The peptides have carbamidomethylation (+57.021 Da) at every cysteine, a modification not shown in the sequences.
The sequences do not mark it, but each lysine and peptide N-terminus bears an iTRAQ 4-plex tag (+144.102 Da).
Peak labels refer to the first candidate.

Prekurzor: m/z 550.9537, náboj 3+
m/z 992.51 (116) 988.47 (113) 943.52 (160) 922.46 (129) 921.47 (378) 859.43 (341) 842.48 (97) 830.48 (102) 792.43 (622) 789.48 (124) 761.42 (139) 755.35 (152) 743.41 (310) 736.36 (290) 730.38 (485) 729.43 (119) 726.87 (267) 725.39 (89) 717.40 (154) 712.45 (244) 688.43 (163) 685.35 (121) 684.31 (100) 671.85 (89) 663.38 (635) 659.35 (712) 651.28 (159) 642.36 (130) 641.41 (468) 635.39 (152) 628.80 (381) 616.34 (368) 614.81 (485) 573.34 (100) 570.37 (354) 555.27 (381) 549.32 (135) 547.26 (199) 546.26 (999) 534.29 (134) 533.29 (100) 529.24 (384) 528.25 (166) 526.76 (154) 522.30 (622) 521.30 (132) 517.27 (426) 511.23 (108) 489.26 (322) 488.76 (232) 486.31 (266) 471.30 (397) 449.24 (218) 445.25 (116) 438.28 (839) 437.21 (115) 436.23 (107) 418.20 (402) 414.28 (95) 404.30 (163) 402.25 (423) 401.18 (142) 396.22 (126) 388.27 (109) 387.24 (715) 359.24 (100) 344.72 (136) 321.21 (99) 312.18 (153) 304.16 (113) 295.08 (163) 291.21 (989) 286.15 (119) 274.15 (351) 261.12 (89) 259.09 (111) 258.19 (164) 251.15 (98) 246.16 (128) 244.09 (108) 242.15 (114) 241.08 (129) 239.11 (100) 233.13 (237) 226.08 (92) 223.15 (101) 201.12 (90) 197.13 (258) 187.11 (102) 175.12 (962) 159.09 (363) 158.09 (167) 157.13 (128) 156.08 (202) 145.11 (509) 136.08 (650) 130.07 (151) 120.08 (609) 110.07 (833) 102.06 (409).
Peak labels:
175.12,y(1)
304.16,y(2)
418.20,y(3)
546.26,y(4)
659.35,y(5)
730.38,y(6)
859.43,y(7)
988.47,y(8)
274.15,b(1)
387.24,b(2)
663.38,b(4)
792.43,b(5)
921.47,b(6)
992.51,b(7)
158.09,y(1)-NH3
286.15,y(2)-H2O
401.18,y(3)-NH3
528.25,y(4)-H2O
529.24,y(4)-NH3
246.16,a(1)
359.24,a(2)
522.30,a(3)
635.39,a(4)
102.06,imm E
136.08,imm Y
145.11,whole tag
Peptide candidates:
1) ELYIEEALQNER, near certain, 99%
Molecular formula: C69[13C]3H115N18[15N]O25; Mass error: +0.6 ppm; Explained intensity: 39%; From protein: Ethylmalonyl-CoA decarboxylase (Echdc1, Q9D9V3); Position in protein: 287-298; Precursor neutral mass: 1649.839 Da

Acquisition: Sample species: Mus musculus. Experimental condition: material: sperm; itraq mix: Cmtm4 knockout and wild type. Proteins were subjected to digestion with trypsin. The instrument in this experiment was Q Exactive.